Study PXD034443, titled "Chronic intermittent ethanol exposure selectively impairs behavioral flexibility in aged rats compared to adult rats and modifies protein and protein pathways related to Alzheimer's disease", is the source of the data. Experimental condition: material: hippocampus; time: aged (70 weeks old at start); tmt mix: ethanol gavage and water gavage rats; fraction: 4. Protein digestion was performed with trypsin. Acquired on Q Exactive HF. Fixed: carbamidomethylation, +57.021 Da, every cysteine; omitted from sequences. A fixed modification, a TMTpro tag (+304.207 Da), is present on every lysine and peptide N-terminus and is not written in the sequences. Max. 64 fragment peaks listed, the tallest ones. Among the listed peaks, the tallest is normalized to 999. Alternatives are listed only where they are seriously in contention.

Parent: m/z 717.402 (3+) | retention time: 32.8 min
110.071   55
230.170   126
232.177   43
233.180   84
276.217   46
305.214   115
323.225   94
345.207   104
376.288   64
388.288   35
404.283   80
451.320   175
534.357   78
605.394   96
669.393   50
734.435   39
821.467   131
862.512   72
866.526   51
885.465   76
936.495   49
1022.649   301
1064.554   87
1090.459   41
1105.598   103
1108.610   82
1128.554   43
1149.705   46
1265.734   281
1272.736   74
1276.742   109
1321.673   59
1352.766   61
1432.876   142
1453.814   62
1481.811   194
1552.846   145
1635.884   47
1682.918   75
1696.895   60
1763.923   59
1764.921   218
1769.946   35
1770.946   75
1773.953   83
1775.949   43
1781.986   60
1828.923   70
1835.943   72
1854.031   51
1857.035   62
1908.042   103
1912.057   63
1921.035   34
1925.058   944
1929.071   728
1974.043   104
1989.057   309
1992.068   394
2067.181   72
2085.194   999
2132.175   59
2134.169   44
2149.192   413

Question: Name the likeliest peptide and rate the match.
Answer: VKADQDSEAM[Oxidation]K (99%)

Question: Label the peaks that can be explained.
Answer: intact tag 305.214, a1 376.288, b1 404.283, y1 451.320, y2-CH4SO 534.357, y3-CH4SO 605.394, y3 669.393, y4-CH4SO 734.435, y5-CH4SO 821.467, y5 885.465, y6-CH4SO 936.495, b4 1022.649, y7-CH4SO 1064.554, y7 1128.554, b6 1265.734, b7 1352.766, a8 1453.814, b8 1481.811, b9 1552.846, b10-CH4SO 1635.884, y10-CH4SO 1682.918

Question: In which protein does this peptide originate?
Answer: Talin 1 (Tln1, G3V852), residues 2493 to 2503; the same sequence is also encoded elsewhere (other genes: 3).

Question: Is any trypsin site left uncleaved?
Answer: Missed cleavage count: 1; located after K2.

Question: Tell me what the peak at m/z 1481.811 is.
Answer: m/z 1481.811 is labelled b8, which refers to the first 8 residues (VKADQDSE), charge 1+.